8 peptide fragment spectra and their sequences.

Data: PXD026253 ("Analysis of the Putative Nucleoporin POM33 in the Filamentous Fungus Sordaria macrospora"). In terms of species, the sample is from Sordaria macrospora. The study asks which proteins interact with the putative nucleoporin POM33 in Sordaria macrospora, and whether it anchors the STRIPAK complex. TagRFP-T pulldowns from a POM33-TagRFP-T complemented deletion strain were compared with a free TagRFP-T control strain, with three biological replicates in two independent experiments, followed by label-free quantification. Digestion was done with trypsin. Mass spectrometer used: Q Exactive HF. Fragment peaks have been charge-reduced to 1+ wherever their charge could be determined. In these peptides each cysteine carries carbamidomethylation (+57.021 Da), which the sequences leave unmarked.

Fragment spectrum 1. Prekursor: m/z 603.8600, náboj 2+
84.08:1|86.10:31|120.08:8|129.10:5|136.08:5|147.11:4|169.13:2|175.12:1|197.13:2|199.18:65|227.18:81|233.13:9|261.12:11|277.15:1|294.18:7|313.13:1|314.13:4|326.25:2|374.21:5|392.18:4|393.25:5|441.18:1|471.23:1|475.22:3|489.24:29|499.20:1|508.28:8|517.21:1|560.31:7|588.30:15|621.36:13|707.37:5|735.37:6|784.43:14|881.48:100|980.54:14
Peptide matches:
1. LLVPYLDVFK (prob. 99%)
Peak annotations: 84.08 [imm. K-NH3]; 86.10 [imm. L/I]; 120.08 [imm. F]; 129.10 [y1-H2O+]; 136.08 [imm. Y]; 147.11 [y1+]; 169.13 [VP-CO internal]; 197.13 [VP internal]; 199.18 [a2+]; 227.18 [b2+]; 233.13 [PY-CO internal]; 261.12 [PY internal]; 294.18 [y2+]; 326.25 [b3+]; 374.21 [PYL internal]; 392.18 [YLD internal]; 393.25 [y3+]; 489.24 [PYLD internal]; 508.28 [y4+]; 588.30 [PYLDV internal]; 621.36 [y5+]; 735.37 [PYLDVF internal]; 784.43 [y6+]; 881.48 [y7+]; 980.54 [y8+]

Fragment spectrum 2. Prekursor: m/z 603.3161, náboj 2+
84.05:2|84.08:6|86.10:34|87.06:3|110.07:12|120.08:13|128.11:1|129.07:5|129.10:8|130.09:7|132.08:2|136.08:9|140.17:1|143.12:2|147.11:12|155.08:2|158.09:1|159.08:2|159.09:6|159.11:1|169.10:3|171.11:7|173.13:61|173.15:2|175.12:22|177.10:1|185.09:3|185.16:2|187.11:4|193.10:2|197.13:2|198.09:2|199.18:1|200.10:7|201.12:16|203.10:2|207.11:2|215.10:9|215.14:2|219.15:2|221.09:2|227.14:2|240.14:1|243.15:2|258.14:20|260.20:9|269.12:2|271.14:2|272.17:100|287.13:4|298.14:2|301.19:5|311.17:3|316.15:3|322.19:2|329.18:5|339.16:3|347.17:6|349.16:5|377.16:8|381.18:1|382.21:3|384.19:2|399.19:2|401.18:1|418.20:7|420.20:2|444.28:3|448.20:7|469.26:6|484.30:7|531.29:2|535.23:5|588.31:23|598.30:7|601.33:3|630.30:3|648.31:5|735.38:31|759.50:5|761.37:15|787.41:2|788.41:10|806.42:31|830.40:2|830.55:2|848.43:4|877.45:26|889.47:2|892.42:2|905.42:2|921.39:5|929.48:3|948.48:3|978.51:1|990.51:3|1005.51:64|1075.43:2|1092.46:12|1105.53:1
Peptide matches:
1. SIGAAAFGLAGDR (prob. 99%)
Peak annotations: 86.10 [imm. L/I]; 120.08 [imm. F]; 129.07 [GA internal]; 143.12 [IG-CO internal]; 158.09 [y1-NH3+]; 171.11 [IG internal]; 173.13 [a2+]; 175.12 [y1+]; 200.10 [GAA internal]; 201.12 [b2+]; 240.14 [b3-H2O+]; 258.14 [b3+]; 271.14 [GAAA internal]; 301.19 [a4+]; 311.17 [b4-H2O+]; 329.18 [b4+]; 347.17 [y3+]; 382.21 [b5-H2O+]; 401.18 [y4-NH3+]; 418.20 [y4+]; 531.29 [y5+]; 588.31 [y6+]; 735.38 [y7+]; 806.42 [y8+]; 877.45 [y9+]; 948.48 [y10+]; 1005.51 [y11+]

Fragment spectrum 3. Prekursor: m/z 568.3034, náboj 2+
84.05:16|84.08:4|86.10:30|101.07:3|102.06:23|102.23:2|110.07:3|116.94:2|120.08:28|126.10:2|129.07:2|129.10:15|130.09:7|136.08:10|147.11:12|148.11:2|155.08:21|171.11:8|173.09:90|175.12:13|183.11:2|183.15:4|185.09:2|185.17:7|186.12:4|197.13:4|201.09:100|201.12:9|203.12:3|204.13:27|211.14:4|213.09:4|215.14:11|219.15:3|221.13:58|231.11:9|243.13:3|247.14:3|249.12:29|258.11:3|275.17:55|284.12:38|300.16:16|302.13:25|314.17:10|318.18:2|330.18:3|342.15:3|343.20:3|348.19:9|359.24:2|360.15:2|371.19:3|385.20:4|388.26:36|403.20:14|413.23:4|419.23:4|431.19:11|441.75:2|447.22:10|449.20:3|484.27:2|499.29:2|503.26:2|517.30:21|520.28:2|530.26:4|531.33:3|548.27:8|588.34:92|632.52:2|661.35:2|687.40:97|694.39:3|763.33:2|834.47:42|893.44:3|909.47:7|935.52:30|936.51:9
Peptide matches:
1. AETFVAEIAGK (prob. 99%)
Peak annotations: 84.05 [imm. E-H2O]; 84.08 [imm. K-NH3]; 86.10 [imm. L/I]; 101.07 [AG-CO internal]; 102.06 [imm. E]; 120.08 [imm. F]; 129.07 [AG internal]; 129.10 [y1-H2O+]; 130.09 [y1-NH3+]; 147.11 [y1+]; 148.11 [y1+ 13C]; 171.11 [VA internal]; 173.09 [a2+]; 186.12 [y2-H2O+]; 201.09 [b2+]; 204.13 [y2+]; 215.14 [EI-CO internal]; 219.15 [FV-CO internal]; 221.13 [TF-CO internal]; 231.11 [TF-H2O internal]; 243.13 [EI internal]; 247.14 [FV internal]; 249.12 [TF internal]; 275.17 [y3+]; 284.12 [b3-H2O+]; 300.16 [VAE internal]; 302.13 [b3+]; 314.17 [AEI internal]; 318.18 [FVA internal]; 330.18 [TFV-H2O internal]; 348.19 [TFV internal]; 371.19 [EIAG internal]; 388.26 [y4+]; 419.23 [TFVA internal]; 431.19 [b4-H2O+]; 447.22 [FVAE internal]; 449.20 [b4+]; 499.29 [y5-H2O+]; 517.30 [y5+]; 520.28 [a5+]; 530.26 [b5-H2O+]; 548.27 [b5+]; 588.34 [y6+]; 687.40 [y7+]; 834.47 [y8+]; 935.52 [y9+]

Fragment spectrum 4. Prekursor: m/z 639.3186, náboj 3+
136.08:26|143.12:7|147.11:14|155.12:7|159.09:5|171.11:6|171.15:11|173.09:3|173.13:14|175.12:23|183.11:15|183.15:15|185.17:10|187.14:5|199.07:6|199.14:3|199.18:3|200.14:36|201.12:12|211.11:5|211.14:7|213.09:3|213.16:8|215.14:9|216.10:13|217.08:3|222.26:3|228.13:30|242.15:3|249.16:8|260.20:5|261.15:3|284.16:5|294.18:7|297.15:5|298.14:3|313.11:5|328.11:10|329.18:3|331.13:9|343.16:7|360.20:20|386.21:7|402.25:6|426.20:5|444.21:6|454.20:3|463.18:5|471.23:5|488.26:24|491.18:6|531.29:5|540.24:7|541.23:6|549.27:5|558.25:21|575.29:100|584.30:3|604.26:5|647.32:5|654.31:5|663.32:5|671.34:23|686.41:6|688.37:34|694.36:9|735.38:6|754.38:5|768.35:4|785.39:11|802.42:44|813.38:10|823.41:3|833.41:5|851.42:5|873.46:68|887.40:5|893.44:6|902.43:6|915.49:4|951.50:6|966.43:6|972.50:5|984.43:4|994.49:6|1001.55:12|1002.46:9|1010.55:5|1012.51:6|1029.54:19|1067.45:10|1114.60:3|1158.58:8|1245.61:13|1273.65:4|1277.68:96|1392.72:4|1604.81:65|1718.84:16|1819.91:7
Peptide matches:
1. NLDSQISEGGLNLSQGQR (prob. 99%)
Peak annotations: 175.12 [y1+]; 200.14 [a2+]; 211.11 [b2-NH3+]; 228.13 [b2+]; 313.11 [DSQ-H2O internal]; 329.18 [SQI internal]; 331.13 [DSQ internal]; 343.16 [b3+]; 360.20 [y3+]; 444.21 [LDSQ internal]; 471.23 [y4-NH3+]; 488.26 [y4+]; 540.24 [b5-H2O+]; 558.25 [b5+]; 575.29 [y5+]; 654.31 [b6-NH3+]; 671.34 [b6+]; 688.37 [y6+]; 735.38 [y14-NH3++]; 785.39 [y7-NH3+]; 802.42 [y7+]; 887.40 [b8+]; 915.49 [y8+]; 984.43 [b10-NH3+]; 1012.51 [y10-NH3+]; 1029.54 [y10+]; 1158.58 [y11+]; 1245.61 [y12+]

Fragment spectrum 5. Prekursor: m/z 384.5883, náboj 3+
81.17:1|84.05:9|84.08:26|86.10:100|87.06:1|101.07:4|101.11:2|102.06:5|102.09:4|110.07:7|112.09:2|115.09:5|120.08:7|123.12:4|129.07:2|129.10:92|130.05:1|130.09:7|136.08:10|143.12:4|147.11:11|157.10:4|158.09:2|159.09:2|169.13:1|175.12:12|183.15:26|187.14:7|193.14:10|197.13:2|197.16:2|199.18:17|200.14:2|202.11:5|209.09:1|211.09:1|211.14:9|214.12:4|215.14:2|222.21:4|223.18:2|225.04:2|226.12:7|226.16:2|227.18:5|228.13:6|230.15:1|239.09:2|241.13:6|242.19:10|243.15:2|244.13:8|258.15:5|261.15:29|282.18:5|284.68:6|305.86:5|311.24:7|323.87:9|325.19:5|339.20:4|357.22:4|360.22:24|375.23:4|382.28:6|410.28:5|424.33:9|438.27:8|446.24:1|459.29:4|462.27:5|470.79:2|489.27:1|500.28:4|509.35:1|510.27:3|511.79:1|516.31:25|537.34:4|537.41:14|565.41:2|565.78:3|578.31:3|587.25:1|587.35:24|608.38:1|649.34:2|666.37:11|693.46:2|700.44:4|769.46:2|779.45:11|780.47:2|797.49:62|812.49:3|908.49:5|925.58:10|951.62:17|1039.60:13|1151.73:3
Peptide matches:
1. ILKPIAGVVNK (prob. 99%)
Peak annotations: 84.08 [imm. K-NH3]; 86.10 [imm. L/I]; 87.06 [imm. N]; 101.11 [imm. K]; 129.10 [y1-H2O+]; 130.09 [y1-NH3+]; 147.11 [y1+]; 169.13 [b3-H2O++]; 199.18 [a2+]; 227.18 [b2+]; 228.13 [AGV internal]; 230.15 [y4++]; 243.15 [y2-H2O+]; 244.13 [y2-NH3+]; 261.15 [y2+]; 282.18 [PIA internal]; 339.20 [PIAG internal]; 360.22 [y3+]; 410.28 [KPIA internal]; 438.27 [PIAGV internal]; 459.29 [y4+]; 516.31 [y5+]; 537.34 [PIAGVV internal]; 537.41 [a5+]; 565.41 [b5+]; 587.35 [y6+]; 693.46 [b7+]; 700.44 [y7+]; 780.47 [y8-NH3+]; 797.49 [y8+]; 925.58 [y9+]

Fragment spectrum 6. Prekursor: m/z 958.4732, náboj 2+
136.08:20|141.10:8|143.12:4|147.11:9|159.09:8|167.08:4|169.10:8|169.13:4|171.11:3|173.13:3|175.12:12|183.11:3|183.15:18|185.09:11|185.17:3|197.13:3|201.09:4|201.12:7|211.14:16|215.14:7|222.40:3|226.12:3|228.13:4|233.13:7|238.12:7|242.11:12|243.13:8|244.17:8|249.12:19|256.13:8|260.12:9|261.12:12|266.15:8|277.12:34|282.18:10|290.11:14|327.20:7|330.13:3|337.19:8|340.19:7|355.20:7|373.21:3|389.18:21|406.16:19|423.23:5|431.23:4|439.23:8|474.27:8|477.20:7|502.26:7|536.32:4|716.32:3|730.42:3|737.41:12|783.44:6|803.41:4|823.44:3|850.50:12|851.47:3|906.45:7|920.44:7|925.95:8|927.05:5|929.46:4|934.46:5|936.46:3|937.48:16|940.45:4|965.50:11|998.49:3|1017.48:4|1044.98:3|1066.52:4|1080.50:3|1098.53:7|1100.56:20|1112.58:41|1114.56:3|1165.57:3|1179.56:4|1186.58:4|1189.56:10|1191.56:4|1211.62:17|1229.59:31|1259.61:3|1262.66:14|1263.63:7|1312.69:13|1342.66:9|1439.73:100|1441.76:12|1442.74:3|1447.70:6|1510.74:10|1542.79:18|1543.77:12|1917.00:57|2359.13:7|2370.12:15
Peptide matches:
1. FEEAPIEYNTWLTFR (prob. 90%)
Peak annotations: 136.08 [imm. Y]; 159.09 [imm. W]; 175.12 [y1+]; 249.12 [a2+]; 277.12 [b2+]; 282.18 [API internal]; 330.13 [EEA internal]; 340.19 [PIE internal]; 406.16 [b3+]; 423.23 [y3+]; 477.20 [b4+]; 502.26 [TWLT internal]; 536.32 [y4+]; 823.44 [y6+]; 937.48 [y7+]; 1100.56 [y8+]; 1229.59 [y9+]; 1342.66 [y10+]; 1439.73 [y11+]; 1510.74 [y12+]

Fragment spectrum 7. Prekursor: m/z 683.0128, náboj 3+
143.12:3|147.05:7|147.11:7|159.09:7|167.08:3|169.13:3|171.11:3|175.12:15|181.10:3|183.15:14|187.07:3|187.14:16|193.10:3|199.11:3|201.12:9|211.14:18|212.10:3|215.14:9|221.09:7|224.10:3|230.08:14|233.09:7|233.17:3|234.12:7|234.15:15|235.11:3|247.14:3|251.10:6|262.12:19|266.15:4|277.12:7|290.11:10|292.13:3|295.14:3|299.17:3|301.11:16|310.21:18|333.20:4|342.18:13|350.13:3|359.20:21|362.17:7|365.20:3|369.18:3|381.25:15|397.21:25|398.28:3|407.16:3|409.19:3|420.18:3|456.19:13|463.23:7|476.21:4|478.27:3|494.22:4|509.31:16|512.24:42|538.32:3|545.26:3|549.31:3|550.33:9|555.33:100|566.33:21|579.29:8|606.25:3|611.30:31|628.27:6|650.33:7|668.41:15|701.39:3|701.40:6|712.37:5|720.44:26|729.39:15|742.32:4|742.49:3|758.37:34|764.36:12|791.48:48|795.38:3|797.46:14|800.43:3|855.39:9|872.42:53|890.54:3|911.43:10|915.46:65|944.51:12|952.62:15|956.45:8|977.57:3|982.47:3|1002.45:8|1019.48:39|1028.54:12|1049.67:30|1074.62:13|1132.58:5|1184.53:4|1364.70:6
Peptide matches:
1. PLVAQGYADLFNFVDYSK (prob. 99%)
Peak annotations: 143.12 [VA-CO internal]; 147.11 [y1+]; 171.11 [VA internal]; 183.15 [a2+]; 187.07 [AD internal]; 193.10 [GY-CO internal]; 199.11 [y3++]; 211.14 [b2+]; 221.09 [GY internal]; 233.09 [YS-H2O internal]; 234.12 [FN-CO internal]; 234.15 [y2+]; 235.11 [YA internal]; 247.14 [FV internal]; 251.10 [YS internal]; 262.12 [FN internal]; 292.13 [GYA internal]; 299.17 [VAQ internal]; 310.21 [b3+]; 362.17 [FVD internal]; 381.25 [b4+]; 397.21 [y3+]; 407.16 [GYAD internal]; 409.19 [FNF internal]; 476.21 [NFVD internal]; 494.22 [y4-H2O+]; 509.31 [b5+]; 512.24 [y4+]; 549.31 [b6-NH3+]; 566.33 [b6+]; 611.30 [y5+]; 701.40 [a7+]; 712.37 [b7-NH3+]; 729.39 [b7+]; 758.37 [y6+]; 800.43 [b8+]; 855.39 [y7-NH3+]; 872.42 [y7+]; 915.46 [b9+]; 1002.45 [y8-NH3+]; 1019.48 [y8+]; 1028.54 [b10+]; 1132.58 [y9+]

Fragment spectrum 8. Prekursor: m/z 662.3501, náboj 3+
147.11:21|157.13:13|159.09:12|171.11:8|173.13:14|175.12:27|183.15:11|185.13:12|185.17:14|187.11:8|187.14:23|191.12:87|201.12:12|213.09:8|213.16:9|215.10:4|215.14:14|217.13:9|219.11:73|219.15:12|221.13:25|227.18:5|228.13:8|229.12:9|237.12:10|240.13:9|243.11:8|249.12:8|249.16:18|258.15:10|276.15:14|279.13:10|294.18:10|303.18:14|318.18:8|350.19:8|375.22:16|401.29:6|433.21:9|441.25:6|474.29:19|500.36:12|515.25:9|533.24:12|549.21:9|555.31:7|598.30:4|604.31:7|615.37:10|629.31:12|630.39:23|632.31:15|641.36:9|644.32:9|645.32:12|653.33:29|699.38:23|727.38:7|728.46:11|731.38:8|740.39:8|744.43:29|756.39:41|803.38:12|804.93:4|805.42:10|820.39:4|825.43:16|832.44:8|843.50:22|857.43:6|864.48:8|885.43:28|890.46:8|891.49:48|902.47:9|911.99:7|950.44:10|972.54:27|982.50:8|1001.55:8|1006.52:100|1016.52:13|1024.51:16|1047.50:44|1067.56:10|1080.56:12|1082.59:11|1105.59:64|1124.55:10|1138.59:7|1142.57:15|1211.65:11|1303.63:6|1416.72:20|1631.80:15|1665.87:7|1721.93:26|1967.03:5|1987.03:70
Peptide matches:
1. RLELEDEKEDLDVLLR (prob. 90%)
Peak annotations: 175.12 [y1+]; 191.12 [b3-H2O++]; 401.29 [y3+]; 500.36 [y4+]; 615.37 [y5+]; 629.31 [b10++]; 641.36 [b5+]; 728.46 [y6+]; 756.39 [b6+]; 843.50 [y7+]; 857.43 [a7+]; 885.43 [b7+]; 972.54 [y8+]; 1124.55 [b9-H2O+]; 1142.57 [b9+]; 1211.65 [y10-H2O+]